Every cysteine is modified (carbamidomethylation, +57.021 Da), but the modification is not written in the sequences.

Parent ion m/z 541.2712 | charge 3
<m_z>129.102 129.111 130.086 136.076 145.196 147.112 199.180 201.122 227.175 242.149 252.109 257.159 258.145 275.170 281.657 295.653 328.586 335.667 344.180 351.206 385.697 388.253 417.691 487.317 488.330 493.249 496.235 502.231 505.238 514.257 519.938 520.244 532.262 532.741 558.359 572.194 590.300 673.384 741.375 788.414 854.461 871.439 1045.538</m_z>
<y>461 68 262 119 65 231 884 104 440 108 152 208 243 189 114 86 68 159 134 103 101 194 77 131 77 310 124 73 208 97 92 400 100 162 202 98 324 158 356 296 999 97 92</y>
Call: AGLHNPPM(+15.99)DDAVIQK (confident)
PTMs: oxidation on M8
Molecular formula: C69H112N20O23S
Precursor error: -0.8 ppm
Bond coverage: 11 of 14
Species: Bacillus atrophaeus
Observed mass: 1620.792 Da
Order not fixed by the main ion series: A1-L3, H4-N5
Marked peaks:
y1	147.11
y2	275.17
y3	388.25
y4	487.32
y5	558.36
y6	673.38
y7	788.41
b3	242.15
b5	493.25
b6	590.30
b6++	295.65
b7++	344.18
y1-H2O	129.10
y1-NH3	130.09
y2-H2O	257.16
y2-NH3	258.15
b7-NH3++	335.67
parent-CH4SO+++	519.94

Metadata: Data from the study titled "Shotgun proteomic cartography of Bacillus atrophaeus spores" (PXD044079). The sample material stems from Bacillus atrophaeus ATCC 9372. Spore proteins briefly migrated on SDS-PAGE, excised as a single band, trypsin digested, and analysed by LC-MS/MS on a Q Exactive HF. Experimental condition: strain: ATCC 9372; material: spores; extract: SDS-PAGE single band, trypsin digest. Proteolysis was carried out with trypsin. The experiment used Q Exactive HF as its mass spectrometer.